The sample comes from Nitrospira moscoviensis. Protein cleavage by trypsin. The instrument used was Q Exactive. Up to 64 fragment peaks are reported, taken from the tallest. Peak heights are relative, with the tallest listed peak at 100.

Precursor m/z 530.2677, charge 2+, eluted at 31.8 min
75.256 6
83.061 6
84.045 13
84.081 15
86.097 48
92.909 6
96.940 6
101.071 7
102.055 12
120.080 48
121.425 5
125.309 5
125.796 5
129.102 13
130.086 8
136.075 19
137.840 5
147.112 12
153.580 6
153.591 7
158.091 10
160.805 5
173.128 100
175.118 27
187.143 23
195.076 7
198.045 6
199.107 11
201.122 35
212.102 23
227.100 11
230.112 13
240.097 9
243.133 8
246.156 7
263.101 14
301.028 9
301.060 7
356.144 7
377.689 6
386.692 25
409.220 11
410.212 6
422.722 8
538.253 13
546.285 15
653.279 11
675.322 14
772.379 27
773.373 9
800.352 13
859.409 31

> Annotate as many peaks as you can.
{"84.045": "E-H2O immonium", "86.097": "L/I immonium", "102.055": "E immonium", "158.091": "y1-NH3", "173.128": "a2", "175.118": "y1", "199.107": "int(PE-CO)", "201.122": "b2", "227.100": "int(PE)", "243.133": "int(EI)", "356.144": "int(PEE)", "377.689": "y6-H2O(2+)", "386.692": "y6(2+)", "546.285": "y4", "675.322": "y5", "772.379": "y6", "859.409": "y7"}

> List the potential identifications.
#1 SISPEEIER | high